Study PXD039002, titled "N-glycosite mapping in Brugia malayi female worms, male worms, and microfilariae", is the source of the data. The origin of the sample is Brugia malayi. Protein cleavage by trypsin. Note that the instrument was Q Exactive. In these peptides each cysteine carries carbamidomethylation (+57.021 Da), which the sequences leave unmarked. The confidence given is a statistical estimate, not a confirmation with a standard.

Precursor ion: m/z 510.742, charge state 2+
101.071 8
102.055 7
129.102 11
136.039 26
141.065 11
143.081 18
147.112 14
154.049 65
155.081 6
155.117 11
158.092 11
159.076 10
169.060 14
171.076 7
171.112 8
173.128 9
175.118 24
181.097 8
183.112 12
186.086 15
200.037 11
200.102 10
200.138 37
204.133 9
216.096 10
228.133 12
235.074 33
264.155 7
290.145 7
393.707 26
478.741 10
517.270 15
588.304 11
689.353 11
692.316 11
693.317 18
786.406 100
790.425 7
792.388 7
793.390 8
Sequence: SM(ox)PTAGAVDR
Match confidence: near certain
Next best: none in contention
Mods: oxidation on M2 | Formula: C40H69N13O16S | Calculated monoisotopic mass: 1019.4706 Da | Explained intensity: 42% | Bond coverage: 6 of 9 | Protein match: phosphoglucomutase (alpha-D-glucose-1,6-bisphosphate-dependent) (Bm13746, A0A1I9G399) | Position in protein: 343-352 | Measured neutral mass: 1019.469 Da | Stretches of unproven order: S1-M2, G6-V8
Fragment matches: 175.118 y1, 290.145 y2, 517.270 y5, 588.304 y6, 689.353 y7, 786.406 y8, 393.707 y8++, 235.074 b2, 158.092 y1-NH3, 171.076 b2-CH4SO, 478.741 p-CH4SO++, 200.102 AGA internal, 228.133 GAV internal